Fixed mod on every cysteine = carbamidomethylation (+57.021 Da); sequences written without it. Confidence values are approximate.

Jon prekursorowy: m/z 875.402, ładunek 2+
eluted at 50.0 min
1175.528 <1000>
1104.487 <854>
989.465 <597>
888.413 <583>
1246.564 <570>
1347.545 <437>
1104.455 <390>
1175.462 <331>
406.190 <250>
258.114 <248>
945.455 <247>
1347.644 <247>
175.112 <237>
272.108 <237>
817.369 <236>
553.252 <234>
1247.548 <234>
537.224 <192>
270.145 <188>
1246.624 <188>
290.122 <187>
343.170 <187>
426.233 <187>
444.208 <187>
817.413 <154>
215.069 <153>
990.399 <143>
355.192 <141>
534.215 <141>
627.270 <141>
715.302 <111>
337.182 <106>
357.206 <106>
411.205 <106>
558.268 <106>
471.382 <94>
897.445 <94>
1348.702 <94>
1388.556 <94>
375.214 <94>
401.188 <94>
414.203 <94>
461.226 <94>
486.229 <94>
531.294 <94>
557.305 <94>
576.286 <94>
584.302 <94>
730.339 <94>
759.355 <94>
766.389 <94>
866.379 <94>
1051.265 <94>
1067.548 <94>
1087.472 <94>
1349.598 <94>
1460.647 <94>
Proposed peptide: MASLTAADTATYFCAR
How sure: 99%
Mods: only the fixed ones
Molecular formula: C74H116N20O25S2
Calculated monoisotopic mass: 1748.7862 Da
Matched intensity: 42%
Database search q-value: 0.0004
Order not fixed by the main ion series: M1-S3, L4-T5, T11-Y12, C14-R16
Ions assigned: 1175.528 y10, 1104.487 y9, 989.465 y8, 888.413 y7, 1246.564 y11, 406.190 y3, 272.108 b3-H2O, 817.369 y6, 553.252 y4, 290.122 b3, 486.229 y8-H2O++, 1087.472 y9-NH3

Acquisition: The digest was prepared with trypsin.